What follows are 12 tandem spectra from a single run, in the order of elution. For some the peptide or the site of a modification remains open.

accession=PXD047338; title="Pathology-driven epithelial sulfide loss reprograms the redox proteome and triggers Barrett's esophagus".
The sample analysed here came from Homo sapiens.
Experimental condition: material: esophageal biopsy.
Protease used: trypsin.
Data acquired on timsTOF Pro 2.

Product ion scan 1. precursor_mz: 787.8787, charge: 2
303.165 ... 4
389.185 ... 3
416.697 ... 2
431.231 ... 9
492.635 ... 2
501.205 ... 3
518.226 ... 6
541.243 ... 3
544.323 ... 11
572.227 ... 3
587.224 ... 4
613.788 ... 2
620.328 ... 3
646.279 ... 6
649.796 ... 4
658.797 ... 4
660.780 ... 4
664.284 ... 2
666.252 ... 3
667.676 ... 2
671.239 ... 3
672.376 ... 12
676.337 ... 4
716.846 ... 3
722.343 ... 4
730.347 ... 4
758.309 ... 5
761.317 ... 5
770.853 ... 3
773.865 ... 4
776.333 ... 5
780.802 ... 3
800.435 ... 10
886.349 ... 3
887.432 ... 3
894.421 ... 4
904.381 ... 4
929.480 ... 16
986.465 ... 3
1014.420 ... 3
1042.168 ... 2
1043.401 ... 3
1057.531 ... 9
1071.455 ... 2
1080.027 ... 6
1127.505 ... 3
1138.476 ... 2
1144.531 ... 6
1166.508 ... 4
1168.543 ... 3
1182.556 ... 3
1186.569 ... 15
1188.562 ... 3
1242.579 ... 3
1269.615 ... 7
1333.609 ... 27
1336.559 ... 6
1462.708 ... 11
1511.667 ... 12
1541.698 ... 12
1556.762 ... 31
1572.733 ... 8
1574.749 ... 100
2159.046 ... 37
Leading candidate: LQM[Oxidation]EQQ[Deamidated]QQLQQR (0.98)
Peak annotations:
ion	m/z
b3	389.19
y3	431.23
b4-NH3	501.21
b4	518.23
y4	544.32
b5	646.28
y10-NH3(2+)	658.80
y5	672.38
y11-H2O(2+)	722.34
b6-NH3	758.31
y6	800.44
b7-NH3	886.35
y7	929.48
b8-NH3	1014.42
y8	1057.53
b9-NH3	1127.51
b9	1144.53
y9	1186.57
y10-CH4SO	1269.62
y10	1333.61
precursor	1574.75

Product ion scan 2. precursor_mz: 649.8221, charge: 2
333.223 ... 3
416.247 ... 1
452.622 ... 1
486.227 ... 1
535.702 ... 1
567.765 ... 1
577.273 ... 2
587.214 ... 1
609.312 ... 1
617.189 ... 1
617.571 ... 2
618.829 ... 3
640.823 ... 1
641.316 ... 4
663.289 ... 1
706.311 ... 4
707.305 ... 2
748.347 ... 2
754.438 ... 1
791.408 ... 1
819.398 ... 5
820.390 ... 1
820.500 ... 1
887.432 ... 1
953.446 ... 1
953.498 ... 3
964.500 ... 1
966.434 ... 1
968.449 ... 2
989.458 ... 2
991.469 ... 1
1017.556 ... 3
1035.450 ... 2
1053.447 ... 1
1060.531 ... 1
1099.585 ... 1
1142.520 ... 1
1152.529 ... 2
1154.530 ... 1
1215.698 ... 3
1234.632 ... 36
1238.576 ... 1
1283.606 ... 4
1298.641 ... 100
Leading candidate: REYQELM[Oxidation]SVK (0.90)
Peak annotations:
ion	m/z
y4-CH4SO	416.25
b9-H2O(2+)	567.77
b4	577.27
precursor-H2O(2+)	640.82
precursor-NH3(2+)	641.32
b5	706.31
b6	819.40
b7	966.43
b8-CH4SO	989.46
b8-H2O	1035.45
b8	1053.45
y9	1142.52
b9	1152.53
precursor	1298.64

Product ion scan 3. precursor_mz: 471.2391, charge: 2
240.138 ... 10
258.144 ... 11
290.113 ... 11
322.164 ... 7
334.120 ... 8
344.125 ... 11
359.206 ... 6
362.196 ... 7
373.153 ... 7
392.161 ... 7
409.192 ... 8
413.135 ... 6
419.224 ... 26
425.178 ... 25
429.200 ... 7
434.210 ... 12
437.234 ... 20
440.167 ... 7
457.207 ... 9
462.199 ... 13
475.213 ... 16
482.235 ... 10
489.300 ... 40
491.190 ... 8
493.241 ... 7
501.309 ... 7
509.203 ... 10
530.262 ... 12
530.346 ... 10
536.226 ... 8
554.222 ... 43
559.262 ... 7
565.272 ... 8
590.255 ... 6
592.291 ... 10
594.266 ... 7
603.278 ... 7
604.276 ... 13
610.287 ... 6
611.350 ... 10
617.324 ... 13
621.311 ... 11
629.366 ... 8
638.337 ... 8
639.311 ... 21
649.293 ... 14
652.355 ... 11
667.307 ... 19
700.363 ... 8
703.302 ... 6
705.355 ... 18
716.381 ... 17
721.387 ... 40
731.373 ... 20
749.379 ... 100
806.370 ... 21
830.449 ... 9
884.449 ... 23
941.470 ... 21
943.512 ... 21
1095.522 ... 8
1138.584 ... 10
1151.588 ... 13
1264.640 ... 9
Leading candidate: GYS[Dehydrated]YTLQK (0.90)
Peak annotations:
ion	m/z
y2-NH3	258.14
b3	290.11
y7-NH3(2+)	434.21
y4	489.30
b5	554.22
a6	639.31
b6-H2O	649.29
b6	667.31
y6	721.39
y7	884.45
precursor	941.47

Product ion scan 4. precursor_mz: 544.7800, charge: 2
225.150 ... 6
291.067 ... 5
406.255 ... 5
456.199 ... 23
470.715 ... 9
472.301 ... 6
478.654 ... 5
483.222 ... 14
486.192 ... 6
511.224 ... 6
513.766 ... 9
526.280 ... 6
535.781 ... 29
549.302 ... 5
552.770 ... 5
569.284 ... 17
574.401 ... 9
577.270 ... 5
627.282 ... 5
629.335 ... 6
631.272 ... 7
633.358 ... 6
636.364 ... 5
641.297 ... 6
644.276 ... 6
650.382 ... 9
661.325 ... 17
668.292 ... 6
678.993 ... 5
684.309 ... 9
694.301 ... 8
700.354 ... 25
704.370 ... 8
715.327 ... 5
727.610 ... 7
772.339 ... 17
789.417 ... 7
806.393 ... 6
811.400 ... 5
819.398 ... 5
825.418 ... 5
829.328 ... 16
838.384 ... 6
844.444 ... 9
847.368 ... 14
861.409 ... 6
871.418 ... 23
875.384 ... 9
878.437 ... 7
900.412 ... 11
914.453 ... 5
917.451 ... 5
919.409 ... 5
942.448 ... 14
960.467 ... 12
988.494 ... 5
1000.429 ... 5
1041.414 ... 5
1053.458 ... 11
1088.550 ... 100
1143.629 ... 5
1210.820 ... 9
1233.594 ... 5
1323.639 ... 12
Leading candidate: KLYDIDVAK with an aluminium ion in place of three protons (+23.958 Da); the site is not settled (0.90)
Peak annotations:
ion	m/z
y4	456.20
precursor-H2O(2+)	535.78
y5	569.28
b5	633.36
y6	684.31
b6	772.34
y7	847.37
b7	871.42
a8	914.45
b8	942.45
y8	960.47
precursor	1088.55

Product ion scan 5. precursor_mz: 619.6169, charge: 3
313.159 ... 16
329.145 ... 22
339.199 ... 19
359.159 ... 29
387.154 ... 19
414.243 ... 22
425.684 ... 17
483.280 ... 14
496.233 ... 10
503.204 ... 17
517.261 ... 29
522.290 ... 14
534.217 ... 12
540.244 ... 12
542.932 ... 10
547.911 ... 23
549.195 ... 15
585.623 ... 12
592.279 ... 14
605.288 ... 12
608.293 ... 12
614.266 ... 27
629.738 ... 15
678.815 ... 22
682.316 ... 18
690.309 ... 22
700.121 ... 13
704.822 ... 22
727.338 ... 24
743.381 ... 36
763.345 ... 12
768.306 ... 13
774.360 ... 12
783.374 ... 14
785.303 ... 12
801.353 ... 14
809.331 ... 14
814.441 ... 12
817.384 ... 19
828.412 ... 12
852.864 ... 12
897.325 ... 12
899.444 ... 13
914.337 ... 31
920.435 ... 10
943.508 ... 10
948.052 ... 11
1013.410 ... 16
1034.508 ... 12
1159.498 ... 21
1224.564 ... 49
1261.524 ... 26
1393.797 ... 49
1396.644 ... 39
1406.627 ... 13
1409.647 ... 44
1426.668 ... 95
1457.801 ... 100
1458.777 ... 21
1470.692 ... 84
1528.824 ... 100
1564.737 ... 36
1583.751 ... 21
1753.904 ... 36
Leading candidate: DDGVFVQEVTQNSPAAR and an aluminium ion in place of three protons (+23.958 Da), position not fixed by the fragments (0.40)
Peak annotations:
ion	m/z
a4	359.16
b4	387.15
y4	414.24
b5	534.22
y10-NH3(2+)	540.24
y15(3+)	542.93
y13-NH3(2+)	727.34
y7	743.38
b8-NH3	897.33
b8	914.34
y9	943.51
b9	1013.41
y11	1224.56
y13	1470.69

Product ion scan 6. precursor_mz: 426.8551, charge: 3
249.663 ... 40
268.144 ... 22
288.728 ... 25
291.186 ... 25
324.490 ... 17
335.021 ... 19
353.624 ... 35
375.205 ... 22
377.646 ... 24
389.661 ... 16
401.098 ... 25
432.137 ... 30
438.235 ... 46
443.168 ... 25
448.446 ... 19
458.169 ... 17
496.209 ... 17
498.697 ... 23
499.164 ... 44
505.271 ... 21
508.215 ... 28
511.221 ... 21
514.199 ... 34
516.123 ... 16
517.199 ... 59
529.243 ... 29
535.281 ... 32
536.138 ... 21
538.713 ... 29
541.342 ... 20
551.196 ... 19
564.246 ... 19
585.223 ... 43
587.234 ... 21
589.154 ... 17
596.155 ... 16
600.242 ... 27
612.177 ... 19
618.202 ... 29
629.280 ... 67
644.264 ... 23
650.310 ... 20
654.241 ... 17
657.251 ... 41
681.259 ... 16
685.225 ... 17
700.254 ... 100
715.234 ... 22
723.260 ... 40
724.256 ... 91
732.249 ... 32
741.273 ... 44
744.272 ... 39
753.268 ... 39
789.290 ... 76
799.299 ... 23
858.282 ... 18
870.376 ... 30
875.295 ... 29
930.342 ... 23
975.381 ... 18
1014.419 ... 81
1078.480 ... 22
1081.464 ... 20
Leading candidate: AITGFDDPFSGK, carrying an aluminium ion in place of three protons (+23.958 Da) at an undetermined site (0.40)
Peak annotations:
ion	m/z
y5(2+)	268.14
y4	438.24
y5	535.28
y10-H2O(2+)	538.71
y6	650.31
b7	744.27
y7	789.29
y9-H2O	975.38

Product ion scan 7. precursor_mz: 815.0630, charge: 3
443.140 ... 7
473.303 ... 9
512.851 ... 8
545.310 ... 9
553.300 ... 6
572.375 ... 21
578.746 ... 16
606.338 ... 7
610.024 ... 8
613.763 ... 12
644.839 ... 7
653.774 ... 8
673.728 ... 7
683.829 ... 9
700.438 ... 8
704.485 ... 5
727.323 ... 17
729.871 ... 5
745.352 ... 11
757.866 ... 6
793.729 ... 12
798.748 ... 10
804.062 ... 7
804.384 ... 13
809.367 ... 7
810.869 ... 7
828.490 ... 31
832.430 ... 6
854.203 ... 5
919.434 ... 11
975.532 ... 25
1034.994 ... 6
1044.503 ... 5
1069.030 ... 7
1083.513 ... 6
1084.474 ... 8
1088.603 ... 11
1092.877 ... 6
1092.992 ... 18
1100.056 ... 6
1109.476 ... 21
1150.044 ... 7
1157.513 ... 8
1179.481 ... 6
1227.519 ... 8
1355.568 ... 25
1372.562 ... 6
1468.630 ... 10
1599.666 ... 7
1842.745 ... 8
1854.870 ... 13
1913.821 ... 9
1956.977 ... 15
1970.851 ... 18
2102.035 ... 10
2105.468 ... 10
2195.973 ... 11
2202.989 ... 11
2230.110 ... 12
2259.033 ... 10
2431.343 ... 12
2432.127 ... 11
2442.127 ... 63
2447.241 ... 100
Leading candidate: KNPGVGN[Deamidated]GDDEAAELM[Oxidation]QQVNVLK (0.75); alternatively KN[Deamidated]PGVGNGDDEAAELM[Oxidation]QQVNVLK (0.05)
Positional isomers that this scan does not fully resolve.
Peak annotations (best match):
ion	m/z
y4	473.30
b6	553.30
y5	572.38
b13(2+)	613.76
y11(2+)	644.84
y6	700.44
precursor-CH4SO(3+)	793.73
precursor-NH3(3+)	809.37
y7	828.49
y8	975.53
b21-H2O(2+)	1083.51
b11	1084.47
y9	1088.60
b14	1355.57
b15	1468.63
b19	1970.85

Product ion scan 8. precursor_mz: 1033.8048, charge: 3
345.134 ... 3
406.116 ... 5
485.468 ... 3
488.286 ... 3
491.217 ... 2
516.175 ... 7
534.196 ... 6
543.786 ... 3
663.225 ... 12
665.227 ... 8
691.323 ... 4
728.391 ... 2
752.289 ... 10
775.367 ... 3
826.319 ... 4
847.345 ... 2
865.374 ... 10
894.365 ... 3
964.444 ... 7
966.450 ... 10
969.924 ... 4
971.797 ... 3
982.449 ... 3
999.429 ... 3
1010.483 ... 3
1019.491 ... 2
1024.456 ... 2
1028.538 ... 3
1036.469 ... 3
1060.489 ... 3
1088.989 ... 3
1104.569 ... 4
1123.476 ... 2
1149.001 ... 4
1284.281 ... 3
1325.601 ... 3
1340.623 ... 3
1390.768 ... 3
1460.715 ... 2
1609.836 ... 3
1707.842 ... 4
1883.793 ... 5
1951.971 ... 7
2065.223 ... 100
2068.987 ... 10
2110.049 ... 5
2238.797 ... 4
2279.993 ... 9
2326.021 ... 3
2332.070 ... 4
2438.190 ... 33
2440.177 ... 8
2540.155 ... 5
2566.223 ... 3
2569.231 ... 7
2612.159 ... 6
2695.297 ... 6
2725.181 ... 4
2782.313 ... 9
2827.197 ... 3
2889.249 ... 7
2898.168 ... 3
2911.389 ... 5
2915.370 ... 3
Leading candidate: [Acetyl]-M[Oxidation]ESQEPTESSQNGKQYIISEELISEGK (0.40)
Peak annotations:
ion	m/z
b4-H2O	516.18
y10-H2O(2+)	543.79
b5	663.23
y10	1104.57
b23(2+)	1340.62
y19	2110.05
y23	2566.22

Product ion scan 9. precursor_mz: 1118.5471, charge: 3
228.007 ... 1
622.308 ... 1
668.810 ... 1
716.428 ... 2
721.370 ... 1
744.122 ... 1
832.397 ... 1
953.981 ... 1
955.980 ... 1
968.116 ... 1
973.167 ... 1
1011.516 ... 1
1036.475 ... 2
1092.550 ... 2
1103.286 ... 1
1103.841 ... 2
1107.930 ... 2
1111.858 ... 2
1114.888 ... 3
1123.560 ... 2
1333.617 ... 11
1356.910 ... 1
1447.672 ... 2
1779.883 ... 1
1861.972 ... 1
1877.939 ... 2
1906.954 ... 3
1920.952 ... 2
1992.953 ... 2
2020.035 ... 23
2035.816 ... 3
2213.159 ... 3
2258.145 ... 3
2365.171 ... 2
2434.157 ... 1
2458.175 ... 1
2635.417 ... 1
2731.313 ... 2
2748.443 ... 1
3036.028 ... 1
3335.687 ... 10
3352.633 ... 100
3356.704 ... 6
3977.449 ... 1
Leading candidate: VKEFLVSGSNVEAAM[Oxidation]SLQLPEADAEVTASESK at M+1 (0.90)
Peak annotations:
ion	m/z
y6	622.31
b6	716.43
y7	721.37
y8-H2O	832.40
b18(2+)	953.98
y10	1036.48
b21(2+)	1123.56
y13	1333.62
b18	1906.95
y19	1992.95
b19	2020.04
b26	2731.31
precursor	3352.63

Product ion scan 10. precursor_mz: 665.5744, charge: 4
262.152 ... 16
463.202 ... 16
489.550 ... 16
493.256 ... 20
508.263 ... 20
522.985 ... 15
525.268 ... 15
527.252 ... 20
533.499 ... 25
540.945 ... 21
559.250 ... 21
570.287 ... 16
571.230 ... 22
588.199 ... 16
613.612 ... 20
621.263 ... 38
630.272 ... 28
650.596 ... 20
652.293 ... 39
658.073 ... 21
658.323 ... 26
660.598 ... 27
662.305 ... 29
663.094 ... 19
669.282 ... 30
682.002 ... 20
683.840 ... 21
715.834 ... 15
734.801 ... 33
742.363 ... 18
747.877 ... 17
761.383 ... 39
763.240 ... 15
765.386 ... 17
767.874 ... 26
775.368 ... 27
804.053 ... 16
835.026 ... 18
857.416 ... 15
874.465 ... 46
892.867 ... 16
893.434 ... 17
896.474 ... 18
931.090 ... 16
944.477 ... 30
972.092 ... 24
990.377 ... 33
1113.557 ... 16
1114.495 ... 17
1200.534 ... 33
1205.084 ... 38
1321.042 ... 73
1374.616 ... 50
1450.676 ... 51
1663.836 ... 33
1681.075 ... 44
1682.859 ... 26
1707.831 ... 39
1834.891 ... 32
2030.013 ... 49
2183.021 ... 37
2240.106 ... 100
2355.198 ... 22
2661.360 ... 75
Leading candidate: YSPAPGGPPGAPTELLQQLEAEEKR + an aluminium ion in place of three protons (+23.958 Da) (site open) (0.40)
Peak annotations:
ion	m/z
y8-NH3(2+)	493.26
y6	761.38
y7	874.47
y9-NH3	1113.56
y23(2+)	1205.08
y14	1707.83
y18	2030.01

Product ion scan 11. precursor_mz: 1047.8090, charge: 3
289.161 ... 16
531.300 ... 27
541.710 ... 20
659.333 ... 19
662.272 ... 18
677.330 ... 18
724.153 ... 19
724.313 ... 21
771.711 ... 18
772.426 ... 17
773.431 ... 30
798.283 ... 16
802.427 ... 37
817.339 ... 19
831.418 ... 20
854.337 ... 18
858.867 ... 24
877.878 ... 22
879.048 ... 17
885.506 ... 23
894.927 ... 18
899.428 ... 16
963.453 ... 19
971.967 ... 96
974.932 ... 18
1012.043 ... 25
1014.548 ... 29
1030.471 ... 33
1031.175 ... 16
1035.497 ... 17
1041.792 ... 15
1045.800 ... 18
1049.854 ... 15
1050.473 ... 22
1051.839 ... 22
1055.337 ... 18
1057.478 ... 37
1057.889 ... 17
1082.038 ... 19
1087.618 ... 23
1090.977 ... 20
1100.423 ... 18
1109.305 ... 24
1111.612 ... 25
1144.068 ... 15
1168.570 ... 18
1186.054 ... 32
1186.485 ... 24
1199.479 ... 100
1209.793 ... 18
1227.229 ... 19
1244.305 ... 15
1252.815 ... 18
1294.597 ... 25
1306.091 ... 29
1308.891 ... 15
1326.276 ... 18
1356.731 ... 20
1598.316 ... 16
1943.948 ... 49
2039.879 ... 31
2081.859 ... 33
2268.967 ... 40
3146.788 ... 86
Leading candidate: VMSEM[Dioxidation]LTEM[Oxidation]VPGQEDSSDLELLQELNR (0.15); alternatively VM[Dioxidation]SEM[Oxidation]LTEMVPGQEDSSDLELLQELNR (0.10); alternatively VM[Dioxidation]SEMLTEM[Oxidation]VPGQEDSSDLELLQELNR (0.10)
Positional isomers that this scan does not fully resolve.
Peak annotations (best match):
ion	m/z
y2	289.16
y5	659.33
y6	772.43
y7	885.51
y15(2+)	894.93
y17-NH3(2+)	963.45
y17(2+)	971.97
y8	1014.55
precursor-H2O(3+)	1041.79
b9	1100.42
b10	1199.48

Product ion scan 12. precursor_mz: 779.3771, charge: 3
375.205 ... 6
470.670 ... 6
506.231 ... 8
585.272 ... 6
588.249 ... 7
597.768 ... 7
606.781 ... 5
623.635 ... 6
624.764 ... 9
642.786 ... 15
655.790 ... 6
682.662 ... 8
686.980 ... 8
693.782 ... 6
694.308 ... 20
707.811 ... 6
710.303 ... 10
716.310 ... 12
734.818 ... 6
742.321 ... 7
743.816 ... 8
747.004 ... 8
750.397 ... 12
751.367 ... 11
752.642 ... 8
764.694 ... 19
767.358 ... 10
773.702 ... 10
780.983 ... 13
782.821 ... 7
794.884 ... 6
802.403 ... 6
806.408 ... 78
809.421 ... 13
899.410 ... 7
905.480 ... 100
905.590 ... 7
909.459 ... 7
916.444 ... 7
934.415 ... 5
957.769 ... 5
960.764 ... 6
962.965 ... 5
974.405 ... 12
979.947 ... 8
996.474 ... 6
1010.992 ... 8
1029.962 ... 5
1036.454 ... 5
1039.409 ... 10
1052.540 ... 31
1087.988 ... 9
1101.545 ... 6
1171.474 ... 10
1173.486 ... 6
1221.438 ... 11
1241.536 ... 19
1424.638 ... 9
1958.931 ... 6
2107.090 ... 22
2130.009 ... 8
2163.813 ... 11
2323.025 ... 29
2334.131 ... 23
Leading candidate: VEGTEPTTAFNLFVGNLNFNK and an aluminium ion in place of three protons (+23.958 Da), position not fixed by the fragments (0.40)
Peak annotations:
ion	m/z
precursor-NH3(3+)	773.70
y7	806.41
y8	905.48
b10-H2O	1039.41
y9	1052.54
b11	1171.47